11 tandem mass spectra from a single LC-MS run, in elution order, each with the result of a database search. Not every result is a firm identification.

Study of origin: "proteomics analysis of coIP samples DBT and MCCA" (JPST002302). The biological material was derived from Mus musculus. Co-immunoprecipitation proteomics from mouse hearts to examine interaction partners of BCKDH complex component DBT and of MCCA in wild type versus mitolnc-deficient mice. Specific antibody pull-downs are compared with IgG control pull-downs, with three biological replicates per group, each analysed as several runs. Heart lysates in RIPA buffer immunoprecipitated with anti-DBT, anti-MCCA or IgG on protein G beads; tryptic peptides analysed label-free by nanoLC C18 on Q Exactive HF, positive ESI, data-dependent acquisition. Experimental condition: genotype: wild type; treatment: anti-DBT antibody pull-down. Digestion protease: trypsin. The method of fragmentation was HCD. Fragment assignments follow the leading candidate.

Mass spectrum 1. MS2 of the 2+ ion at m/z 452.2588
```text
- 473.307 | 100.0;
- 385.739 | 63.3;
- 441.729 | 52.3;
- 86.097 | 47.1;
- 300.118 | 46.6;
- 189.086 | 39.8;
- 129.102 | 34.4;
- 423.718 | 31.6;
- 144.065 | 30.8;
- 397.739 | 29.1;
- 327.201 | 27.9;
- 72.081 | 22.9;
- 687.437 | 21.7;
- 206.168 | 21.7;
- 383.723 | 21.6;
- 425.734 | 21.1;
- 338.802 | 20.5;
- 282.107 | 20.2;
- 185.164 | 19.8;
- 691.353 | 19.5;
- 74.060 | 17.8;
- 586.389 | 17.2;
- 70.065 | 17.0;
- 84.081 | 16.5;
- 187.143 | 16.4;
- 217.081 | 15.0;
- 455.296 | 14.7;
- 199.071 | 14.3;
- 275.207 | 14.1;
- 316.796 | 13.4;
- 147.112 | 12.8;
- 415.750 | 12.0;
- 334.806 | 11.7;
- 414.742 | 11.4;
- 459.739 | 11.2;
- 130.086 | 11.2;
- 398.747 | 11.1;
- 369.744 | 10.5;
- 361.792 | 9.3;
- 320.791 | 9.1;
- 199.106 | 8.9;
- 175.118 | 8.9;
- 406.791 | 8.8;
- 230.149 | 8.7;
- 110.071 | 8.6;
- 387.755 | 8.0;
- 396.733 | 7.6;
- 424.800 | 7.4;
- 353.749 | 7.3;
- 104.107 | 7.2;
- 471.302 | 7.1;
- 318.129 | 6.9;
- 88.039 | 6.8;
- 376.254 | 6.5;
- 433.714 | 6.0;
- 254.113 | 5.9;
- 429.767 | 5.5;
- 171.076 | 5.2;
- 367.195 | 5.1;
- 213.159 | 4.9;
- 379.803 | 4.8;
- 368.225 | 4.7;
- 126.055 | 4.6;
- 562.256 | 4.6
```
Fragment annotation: none
Leading candidate: unknown

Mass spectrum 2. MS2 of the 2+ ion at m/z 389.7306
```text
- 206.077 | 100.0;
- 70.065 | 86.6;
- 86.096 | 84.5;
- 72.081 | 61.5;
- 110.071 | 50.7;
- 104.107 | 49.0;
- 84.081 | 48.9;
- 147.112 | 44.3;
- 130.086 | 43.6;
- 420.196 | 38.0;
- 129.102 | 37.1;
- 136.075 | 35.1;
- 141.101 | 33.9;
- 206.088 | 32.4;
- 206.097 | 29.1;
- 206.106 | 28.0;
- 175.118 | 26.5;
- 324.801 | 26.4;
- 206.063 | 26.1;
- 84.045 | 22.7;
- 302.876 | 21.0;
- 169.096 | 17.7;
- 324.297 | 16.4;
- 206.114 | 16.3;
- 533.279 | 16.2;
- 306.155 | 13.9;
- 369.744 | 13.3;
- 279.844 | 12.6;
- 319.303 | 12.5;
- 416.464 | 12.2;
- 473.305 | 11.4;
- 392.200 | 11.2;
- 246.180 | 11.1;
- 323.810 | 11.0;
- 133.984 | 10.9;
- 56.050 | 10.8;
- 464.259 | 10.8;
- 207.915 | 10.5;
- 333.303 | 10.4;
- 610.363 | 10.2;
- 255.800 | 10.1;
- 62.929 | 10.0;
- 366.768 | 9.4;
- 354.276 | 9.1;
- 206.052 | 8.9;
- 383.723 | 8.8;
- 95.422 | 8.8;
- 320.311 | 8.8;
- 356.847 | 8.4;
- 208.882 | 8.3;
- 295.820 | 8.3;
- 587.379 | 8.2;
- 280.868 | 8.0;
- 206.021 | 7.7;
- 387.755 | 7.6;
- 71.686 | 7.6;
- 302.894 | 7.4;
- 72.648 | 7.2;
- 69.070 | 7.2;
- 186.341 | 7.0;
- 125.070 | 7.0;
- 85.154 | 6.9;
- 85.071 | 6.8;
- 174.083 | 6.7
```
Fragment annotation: y1 (147.112) | y2 (246.180) | y4 (473.305) | y5 (610.363) | b2 (169.096) | b3 (306.155) | b4 (420.196) | b5 (533.279) | y1-H2O (129.102) | y1-NH3 (130.086) | a1 (70.065) | a2 (141.101) | a4 (392.200) | int HNLV (464.259) | Imm-V (72.081) | Imm-K-NH3 (84.081) | Imm-L/I (86.096) | Imm-H (110.071)
Leading candidate: [Delta:H(2)C(2)]-AAHNLVK, 80%; none of these, 20%

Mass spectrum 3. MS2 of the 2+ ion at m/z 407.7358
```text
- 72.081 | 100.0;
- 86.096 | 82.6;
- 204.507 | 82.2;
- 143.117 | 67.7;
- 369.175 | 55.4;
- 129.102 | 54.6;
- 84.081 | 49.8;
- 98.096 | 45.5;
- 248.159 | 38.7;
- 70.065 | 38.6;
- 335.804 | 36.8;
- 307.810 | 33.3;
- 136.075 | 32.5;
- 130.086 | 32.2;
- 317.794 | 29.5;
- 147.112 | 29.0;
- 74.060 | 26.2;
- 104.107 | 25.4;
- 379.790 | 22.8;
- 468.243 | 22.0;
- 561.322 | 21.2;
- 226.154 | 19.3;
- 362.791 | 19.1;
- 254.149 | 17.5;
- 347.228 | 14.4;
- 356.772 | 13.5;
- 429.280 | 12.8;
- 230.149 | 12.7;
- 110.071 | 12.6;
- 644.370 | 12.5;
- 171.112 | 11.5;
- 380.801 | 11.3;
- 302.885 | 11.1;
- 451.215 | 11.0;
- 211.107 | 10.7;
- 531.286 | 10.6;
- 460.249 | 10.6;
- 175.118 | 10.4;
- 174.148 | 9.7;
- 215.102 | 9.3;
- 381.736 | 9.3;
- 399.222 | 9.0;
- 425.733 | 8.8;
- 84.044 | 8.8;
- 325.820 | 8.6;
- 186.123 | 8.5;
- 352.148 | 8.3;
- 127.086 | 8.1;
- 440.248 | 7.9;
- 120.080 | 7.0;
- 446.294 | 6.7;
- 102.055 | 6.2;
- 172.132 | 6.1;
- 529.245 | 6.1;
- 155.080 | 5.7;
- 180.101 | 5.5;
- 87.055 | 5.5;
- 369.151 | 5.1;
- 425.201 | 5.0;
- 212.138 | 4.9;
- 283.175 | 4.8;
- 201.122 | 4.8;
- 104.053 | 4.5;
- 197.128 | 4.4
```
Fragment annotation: y1 (147.112) | y2 (248.159) | y3 (347.228) | y4 (446.294) | y5 (561.322) | b2 (254.149) | b3 (369.175) | b4 (468.243) | y1-H2O (129.102) | y1-NH3 (130.086) | y2-H2O (230.149) | b3-NH3 (352.148) | b4-NH3 (451.215) | a1 (98.096) | a2 (226.154) | a4 (440.248) | precursor-NH3++ (399.222) | Imm-V (72.081) | Imm-T (74.060) | Imm-Q-NH3 (84.044) | Imm-K-NH3 (84.081)
Leading candidate: [Delta:H(2)C(2)]-VQDVVTK, 90%
Calculated mass: 813.4596 Da | Error: -3.2 ppm | Protein: Heat shock protein 75 kDa, mitochondrial (Trap1, Q9CQN1) | Organism: Mus musculus

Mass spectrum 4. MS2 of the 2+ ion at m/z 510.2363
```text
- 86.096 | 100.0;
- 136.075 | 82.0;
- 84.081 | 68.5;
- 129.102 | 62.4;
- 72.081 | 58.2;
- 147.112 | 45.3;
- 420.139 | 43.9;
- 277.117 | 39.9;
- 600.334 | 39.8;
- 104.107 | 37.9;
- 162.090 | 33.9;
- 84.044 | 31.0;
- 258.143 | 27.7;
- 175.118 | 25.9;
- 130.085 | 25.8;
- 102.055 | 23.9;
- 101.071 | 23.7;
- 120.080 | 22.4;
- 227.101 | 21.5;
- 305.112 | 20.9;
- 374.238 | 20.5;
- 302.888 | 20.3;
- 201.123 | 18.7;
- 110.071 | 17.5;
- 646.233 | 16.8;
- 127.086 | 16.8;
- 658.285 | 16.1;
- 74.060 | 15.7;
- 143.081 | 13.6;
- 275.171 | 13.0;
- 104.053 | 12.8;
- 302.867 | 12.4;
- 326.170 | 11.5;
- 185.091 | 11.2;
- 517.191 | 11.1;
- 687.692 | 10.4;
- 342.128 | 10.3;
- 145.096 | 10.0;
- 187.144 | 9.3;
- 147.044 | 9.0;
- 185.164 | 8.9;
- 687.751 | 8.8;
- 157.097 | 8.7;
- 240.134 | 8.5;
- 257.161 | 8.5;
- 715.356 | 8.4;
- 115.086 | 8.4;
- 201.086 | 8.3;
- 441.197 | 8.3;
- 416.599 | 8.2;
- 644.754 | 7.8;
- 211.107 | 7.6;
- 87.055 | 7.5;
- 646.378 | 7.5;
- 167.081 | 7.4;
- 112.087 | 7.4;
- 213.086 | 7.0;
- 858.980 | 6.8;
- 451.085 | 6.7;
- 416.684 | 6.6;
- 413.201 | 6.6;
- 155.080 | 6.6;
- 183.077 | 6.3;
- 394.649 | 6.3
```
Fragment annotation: y1 (147.112) | y2 (275.171) | y3 (374.238) | y5 (600.334) | y6 (715.356) | b2 (305.112) | b3 (420.139) | b4 (517.191) | b5 (646.233) | y1-H2O (129.102) | y1-NH3 (130.085) | y2-H2O (257.161) | y2-NH3 (258.143) | a1 (162.090) | a2 (277.117) | int PEV (326.170) | int DPE (342.128) | int DPEV (441.197) | Imm-V (72.081) | Imm-E-H2O (84.044) | Imm-K-NH3 (84.081) | Imm-Q (101.071) | Imm-E (102.055) | Imm-Y (136.075)
Leading candidate: [Delta:H(2)C(2)]-YDDPEVQK, 90%
Calculated mass: 1018.4607 Da | Error: -2.6 ppm | Protein: Stress-70 protein, mitochondrial (Hspa9, P38647) | Organism: Mus musculus

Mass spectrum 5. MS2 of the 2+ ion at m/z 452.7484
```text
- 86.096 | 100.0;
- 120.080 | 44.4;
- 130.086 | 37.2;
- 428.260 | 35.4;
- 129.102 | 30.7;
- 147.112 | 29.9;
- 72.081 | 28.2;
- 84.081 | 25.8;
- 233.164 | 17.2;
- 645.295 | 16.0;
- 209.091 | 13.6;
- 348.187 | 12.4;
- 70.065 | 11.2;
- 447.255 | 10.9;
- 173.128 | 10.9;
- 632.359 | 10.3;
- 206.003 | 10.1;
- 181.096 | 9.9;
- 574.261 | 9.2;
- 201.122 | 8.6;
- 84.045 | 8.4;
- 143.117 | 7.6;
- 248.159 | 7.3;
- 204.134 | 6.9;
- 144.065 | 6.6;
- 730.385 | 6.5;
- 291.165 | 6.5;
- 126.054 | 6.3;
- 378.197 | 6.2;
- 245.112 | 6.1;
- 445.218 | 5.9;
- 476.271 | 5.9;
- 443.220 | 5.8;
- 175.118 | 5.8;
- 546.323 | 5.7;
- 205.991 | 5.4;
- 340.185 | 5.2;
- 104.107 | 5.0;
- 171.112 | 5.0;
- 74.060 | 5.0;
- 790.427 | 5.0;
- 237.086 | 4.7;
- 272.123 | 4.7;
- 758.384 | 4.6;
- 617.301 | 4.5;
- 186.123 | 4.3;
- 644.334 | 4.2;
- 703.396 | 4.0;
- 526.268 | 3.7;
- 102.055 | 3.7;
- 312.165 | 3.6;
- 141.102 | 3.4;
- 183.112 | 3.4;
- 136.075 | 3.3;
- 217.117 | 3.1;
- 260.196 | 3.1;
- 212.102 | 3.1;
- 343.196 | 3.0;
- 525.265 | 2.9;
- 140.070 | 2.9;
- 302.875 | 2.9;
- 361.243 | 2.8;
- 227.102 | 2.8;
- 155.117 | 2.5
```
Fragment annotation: y1 (147.112) | y2 (260.196) | b3 (445.218) | b4 (574.261) | b5 (645.295) | b6 (758.384) | y1-H2O (129.102) | y1-NH3 (130.086) | a5 (617.301) | a6 (730.385) | Imm-E-H2O (84.045) | Imm-K-NH3 (84.081) | Imm-L/I (86.096) | Imm-E (102.055) | Imm-F (120.080)
Leading candidate: [Delta:H(2)C(2)]-RFDEAIK, 55%; none of these, 45%

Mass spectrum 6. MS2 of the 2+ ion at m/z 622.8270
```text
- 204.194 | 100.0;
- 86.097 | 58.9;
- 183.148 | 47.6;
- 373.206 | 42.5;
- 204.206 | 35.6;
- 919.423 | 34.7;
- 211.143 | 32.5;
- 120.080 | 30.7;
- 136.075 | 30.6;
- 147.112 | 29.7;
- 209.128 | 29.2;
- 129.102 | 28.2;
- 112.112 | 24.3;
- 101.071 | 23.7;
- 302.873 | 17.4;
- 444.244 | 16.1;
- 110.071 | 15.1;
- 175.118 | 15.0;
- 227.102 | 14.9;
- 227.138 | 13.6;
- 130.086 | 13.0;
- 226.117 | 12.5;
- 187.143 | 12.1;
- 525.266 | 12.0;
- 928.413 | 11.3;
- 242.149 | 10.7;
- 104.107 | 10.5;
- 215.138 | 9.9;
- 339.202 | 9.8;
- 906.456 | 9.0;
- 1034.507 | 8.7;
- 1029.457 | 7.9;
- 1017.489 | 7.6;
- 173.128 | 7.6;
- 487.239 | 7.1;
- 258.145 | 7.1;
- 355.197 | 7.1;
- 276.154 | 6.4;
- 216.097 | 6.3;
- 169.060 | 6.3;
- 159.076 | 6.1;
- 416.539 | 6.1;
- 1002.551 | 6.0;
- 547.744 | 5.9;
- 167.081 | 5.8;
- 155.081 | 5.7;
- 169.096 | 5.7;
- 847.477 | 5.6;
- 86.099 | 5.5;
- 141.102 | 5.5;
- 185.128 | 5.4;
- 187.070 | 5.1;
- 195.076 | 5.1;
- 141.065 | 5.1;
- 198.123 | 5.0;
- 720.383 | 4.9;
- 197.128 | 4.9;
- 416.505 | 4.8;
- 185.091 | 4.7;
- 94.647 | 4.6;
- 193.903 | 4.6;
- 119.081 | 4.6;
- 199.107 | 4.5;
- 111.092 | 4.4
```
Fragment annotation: y1 (147.112) | y2 (276.154) | y3 (373.206) | y4 (444.244) | y6 (720.383) | y8 (906.456) | y9 (1034.507) | b2 (211.143) | b3 (339.202) | b5 (525.266) | y1-H2O (129.102) | y1-NH3 (130.086) | y2-H2O (258.145) | y3-H2O (355.197) | y9-NH3 (1017.489) | a1 (112.112) | a2 (183.148) | Imm-L/I (86.097) | Imm-Q (101.071) | Imm-Y (136.075)
Leading candidate: [Delta:H(2)C(2)]-LAQGEYIAPEK, 85%; none of these, 15%
Calculated mass: 1243.6449 Da | Error: -4.3 ppm

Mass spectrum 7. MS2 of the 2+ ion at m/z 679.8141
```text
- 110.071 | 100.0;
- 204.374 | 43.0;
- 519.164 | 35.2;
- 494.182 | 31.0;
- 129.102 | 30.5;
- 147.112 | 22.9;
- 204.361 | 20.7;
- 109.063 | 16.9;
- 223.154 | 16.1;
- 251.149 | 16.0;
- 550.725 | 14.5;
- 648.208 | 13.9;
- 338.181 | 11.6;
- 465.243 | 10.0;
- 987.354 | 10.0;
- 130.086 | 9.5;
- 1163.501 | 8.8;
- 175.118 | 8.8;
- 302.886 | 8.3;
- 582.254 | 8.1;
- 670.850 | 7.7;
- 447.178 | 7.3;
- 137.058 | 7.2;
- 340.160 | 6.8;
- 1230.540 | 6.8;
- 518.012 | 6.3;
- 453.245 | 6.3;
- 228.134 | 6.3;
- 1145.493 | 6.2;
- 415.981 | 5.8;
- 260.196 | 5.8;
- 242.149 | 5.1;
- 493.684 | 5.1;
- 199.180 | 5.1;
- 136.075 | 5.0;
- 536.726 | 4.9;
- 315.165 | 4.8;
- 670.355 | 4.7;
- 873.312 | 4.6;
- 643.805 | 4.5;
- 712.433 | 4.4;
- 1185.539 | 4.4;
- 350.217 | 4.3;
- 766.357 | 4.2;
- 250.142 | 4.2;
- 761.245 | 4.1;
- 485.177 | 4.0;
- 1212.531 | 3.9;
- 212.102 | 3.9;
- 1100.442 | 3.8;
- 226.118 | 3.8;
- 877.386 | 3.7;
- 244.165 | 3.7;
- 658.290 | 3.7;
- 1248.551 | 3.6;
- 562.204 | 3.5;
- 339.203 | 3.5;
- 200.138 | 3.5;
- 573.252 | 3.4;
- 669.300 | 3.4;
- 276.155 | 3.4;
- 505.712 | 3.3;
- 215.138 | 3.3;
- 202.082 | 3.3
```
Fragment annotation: y1 (147.112) | y2 (260.196) | y6 (712.433) | b2 (251.149) | b3 (350.217) | b4 (465.243) | y1-H2O (129.102) | y1-NH3 (130.086) | a2 (223.154) | int PQN (340.160) | int PQNL (453.245) | Imm-H (110.071)
Leading candidate: HLVDEPQNLIK plus an iron(III) ion in place of three protons (+52.911 Da), site not determined, 75%; none of these, 25%

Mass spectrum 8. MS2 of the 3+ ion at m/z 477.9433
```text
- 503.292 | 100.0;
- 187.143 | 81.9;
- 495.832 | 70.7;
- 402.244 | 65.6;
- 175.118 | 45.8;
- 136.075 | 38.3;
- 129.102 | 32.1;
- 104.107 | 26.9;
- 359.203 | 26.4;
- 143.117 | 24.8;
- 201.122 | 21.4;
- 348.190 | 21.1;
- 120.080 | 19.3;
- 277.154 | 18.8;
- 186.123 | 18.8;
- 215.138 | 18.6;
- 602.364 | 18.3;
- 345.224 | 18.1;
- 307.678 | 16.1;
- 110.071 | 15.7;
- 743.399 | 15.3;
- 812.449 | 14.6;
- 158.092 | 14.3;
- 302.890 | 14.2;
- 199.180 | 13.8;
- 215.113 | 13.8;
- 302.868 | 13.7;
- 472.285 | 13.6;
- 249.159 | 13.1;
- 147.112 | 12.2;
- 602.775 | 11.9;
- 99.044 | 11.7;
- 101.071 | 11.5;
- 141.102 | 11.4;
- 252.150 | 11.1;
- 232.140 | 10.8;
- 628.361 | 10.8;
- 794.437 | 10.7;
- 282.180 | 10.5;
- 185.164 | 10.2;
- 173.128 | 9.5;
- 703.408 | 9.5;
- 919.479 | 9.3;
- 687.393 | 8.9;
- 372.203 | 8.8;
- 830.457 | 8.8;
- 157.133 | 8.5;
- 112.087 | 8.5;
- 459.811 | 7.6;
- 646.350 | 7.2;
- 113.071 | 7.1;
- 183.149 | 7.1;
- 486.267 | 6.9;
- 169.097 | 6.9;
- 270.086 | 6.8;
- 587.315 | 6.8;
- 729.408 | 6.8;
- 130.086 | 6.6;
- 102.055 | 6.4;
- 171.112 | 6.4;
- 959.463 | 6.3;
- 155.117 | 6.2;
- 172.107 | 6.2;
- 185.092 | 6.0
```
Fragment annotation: y1 (175.118) | y2 (232.140) | y3 (345.224) | y4 (402.244) | y5 (503.292) | y5++ (252.150) | y6 (602.364) | y7 (703.408) | y9 (919.479) | b2 (215.138) | b5 (628.361) | b6 (729.408) | b7 (830.457) | y1-NH3 (158.092) | y2-NH3 (215.113) | y5-NH3 (486.267) | b7-H2O (812.449) | a2 (187.143) | int GL-CO (143.117) | int GL (171.112) | int TV-CO (173.128) | int TV (201.122) | Imm-R-NH3 (112.087)
Leading candidate: TLLK[Carbamidomethyl]DTTVTGLGR, 75%; none of these, 25%

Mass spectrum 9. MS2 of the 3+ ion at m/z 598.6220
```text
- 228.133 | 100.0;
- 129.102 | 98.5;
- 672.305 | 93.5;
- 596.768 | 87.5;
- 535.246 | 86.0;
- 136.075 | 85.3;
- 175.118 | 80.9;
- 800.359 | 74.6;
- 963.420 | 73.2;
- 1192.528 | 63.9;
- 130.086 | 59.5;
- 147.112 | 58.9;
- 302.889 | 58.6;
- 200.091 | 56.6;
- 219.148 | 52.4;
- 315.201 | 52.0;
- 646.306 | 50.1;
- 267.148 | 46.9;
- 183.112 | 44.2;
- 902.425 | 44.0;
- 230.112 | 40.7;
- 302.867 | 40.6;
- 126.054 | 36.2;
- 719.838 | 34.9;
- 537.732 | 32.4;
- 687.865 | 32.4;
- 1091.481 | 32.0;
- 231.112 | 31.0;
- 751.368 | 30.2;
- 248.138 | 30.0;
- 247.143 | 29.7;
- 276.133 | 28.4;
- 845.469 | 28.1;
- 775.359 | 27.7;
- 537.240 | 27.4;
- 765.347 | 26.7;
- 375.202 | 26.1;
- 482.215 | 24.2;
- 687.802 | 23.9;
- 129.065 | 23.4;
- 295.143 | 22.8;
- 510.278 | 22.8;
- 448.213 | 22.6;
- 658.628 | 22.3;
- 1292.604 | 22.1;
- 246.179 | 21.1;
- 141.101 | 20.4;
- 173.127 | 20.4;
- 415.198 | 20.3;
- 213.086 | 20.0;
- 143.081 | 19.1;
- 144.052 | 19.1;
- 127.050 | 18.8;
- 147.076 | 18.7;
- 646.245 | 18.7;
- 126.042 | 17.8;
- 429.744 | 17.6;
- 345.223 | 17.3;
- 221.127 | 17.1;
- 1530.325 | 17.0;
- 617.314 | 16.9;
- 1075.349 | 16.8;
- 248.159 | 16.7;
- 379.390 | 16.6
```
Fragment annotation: y1 (175.118) | y4 (448.213) | y5 (535.246) | y6 (672.305) | y7 (800.359) | y8 (963.420) | y8++ (482.215) | y9 (1091.481) | y10 (1192.528) | y10++ (596.768) | y11++ (646.306) | y12++ (719.838) | b2 (129.065) | b3 (228.133) | y9-H2O++ (537.240) | y9-NH3++ (537.732) | y13-NH3++ (775.359) | int FV-CO (219.148) | int TQ (230.112) | int FV (247.143) | int QF-CO (248.138) | int QF (276.133) | int VQF (375.202) | Imm-Y (136.075)
Leading candidate: GAVQFVTQYQHSSGQ[Deamidated]R, 95%
Molecular formula: C77H116N24O26 | Calculated mass: 1792.8493 Da | Error: -2.8 ppm | Protein: Protein transport protein Sec23A (Sec23a, Q01405) | Organism: Mus musculus

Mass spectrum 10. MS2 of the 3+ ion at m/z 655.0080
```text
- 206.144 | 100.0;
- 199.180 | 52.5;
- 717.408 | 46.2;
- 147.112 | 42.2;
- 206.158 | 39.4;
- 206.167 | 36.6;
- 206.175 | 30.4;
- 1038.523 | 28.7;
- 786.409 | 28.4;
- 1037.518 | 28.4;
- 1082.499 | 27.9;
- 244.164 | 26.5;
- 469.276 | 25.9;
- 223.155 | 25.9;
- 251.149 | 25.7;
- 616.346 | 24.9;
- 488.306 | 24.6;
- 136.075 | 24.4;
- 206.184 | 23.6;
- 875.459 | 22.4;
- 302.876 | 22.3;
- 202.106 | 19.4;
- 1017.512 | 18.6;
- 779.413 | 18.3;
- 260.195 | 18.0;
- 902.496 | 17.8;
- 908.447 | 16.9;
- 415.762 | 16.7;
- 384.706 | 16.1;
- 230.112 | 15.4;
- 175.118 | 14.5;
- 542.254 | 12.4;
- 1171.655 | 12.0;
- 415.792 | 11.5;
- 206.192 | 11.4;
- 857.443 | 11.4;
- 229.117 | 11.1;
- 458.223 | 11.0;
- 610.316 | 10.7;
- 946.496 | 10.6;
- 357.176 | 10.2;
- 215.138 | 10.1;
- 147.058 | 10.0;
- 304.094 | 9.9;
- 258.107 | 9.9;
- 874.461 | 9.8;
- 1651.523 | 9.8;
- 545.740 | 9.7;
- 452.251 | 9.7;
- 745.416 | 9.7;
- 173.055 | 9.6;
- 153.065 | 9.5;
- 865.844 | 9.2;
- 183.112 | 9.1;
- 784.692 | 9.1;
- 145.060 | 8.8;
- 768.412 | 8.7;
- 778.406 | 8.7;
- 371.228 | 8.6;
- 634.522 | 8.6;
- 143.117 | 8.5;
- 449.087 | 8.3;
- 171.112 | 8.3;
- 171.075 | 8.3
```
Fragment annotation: y1 (147.112) | y2 (260.195) | y4 (488.306) | y6 (717.408) | y8 (902.496) | y9 (1017.512) | b4 (469.276) | b5 (616.346) | b8 (875.459) | b9 (946.496) | y3-H2O (371.228) | b4-NH3 (452.251) | b7-H2O (786.409) | b8-H2O (857.443) | int AAD (258.107) | int QVE (357.176) | int TQVE (458.223)
Leading candidate: [Delta:H(2)C(2)]-KSQVFSTAADGQTQVEIK, 70%; none of these, 30%

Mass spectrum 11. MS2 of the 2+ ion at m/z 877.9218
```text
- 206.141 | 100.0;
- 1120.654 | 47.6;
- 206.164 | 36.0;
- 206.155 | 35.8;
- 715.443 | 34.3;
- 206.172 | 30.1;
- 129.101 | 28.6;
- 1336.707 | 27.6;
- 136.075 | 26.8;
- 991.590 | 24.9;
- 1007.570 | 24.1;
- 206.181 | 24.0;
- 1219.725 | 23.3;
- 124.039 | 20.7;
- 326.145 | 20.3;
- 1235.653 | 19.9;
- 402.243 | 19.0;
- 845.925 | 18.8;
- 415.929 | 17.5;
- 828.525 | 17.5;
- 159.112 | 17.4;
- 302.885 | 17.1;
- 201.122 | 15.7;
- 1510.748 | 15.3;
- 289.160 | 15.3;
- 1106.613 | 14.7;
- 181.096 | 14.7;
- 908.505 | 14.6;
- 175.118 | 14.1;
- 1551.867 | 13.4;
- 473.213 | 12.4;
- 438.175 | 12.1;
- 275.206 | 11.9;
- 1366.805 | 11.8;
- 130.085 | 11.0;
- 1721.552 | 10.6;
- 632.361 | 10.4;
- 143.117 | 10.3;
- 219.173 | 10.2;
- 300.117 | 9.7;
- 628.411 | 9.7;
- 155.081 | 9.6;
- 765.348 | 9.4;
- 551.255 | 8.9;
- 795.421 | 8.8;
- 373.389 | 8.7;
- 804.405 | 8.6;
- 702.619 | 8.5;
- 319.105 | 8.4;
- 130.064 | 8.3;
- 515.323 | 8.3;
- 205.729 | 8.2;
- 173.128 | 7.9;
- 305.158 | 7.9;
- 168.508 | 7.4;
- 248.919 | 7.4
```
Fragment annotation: none
Leading candidate: no confident match